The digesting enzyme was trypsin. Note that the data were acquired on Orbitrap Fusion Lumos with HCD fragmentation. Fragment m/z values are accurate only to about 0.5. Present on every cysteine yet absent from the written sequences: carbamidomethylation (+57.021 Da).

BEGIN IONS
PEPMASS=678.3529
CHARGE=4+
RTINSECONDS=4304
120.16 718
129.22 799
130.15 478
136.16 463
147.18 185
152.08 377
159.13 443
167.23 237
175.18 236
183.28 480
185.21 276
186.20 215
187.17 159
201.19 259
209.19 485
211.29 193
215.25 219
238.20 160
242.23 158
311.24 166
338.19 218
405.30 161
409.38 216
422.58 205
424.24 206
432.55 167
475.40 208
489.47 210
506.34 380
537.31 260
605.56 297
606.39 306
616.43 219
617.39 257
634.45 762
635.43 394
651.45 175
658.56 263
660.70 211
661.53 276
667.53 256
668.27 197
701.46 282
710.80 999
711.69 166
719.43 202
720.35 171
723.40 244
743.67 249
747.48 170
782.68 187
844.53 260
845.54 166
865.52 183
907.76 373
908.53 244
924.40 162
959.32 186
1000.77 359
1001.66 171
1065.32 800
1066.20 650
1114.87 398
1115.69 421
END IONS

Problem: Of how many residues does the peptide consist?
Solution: 23 residues in total.

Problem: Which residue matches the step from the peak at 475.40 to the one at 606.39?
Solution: The match is methionine (M): gap 130.99, residue mass 131.04.

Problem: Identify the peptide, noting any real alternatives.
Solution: AHEAQWAAGKLQYFFDKLMTNLK
Estimated confidence: 99%

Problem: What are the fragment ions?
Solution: y1 (147.18) | y4 (475.40) | y4²⁺ (238.20) | y5 (606.39) | y6 (719.43) | y11²⁺ (710.80) | y16²⁺ (959.32) | b2 (209.19) | b3 (338.19) | b5 (537.31) | b6 (723.40) | b8 (865.52) | y1-H2O (129.22) | y2-H2O (242.23) | y7²⁺ or b8-H2O²⁺ (424.24) | y6-H2O or y11-H2O²⁺ (701.46) | imm(F) (120.16) | imm(Y) (136.16) | imm(W) (159.13)

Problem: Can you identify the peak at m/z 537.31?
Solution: m/z 537.31, ion b5, the first 5 residues (AHEAQ), charge 1+.

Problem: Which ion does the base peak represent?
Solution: The peak at m/z 710.80 is the ion y11²⁺, which here means the last 11 residues (YFFDKLMTNLK), charge 2+.

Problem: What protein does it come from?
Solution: Hydrogenase-1 large chain (hyaB, P0ACD8), residues 456 to 478.

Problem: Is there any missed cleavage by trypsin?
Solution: 2 (after K10 and K17).